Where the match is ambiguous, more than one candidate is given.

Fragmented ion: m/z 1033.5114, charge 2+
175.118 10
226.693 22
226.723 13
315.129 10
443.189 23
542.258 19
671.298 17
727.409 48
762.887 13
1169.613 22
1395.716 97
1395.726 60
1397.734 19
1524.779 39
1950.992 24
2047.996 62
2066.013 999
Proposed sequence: DAQQVEPEGQEKPSPATVR (fairly confident)
PTMs: none
Calculated mass: 2065.0076 Da
Mass error: +0.3 ppm
Share of listed intensity explained: 86%
Bonds covered: 8 of 18
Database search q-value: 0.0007
Source protein: Protein PRRC2C (PRRC2C, Q9Y520)
Neutral mass: 2065.008 Da
Stretches of unproven order: A2-Q3, P7-E8, G9-K12, P13-V18
Explained peaks:
y1 175.118
b3 315.129
b4 443.189
b5 542.258
b6 671.298
y7 727.409
y14^2+ 762.887
y11 1169.613
y13 1395.726
y14 1524.779
y18 1950.992
precursor 2066.013

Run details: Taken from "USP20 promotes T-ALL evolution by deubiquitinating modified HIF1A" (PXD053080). Sampled organism(s): Homo sapiens. Sample conditions: material: cell lysate immunoprecipitate; genotype: USP20-Flag overexpression; treatment: anti-Flag (USP20-Flag) pull-down. The peptides come from proteins digested with trypsin. The instrument used was Orbitrap Exploris 480. Fragment peaks have been charge-reduced to 1+ wherever their charge could be determined.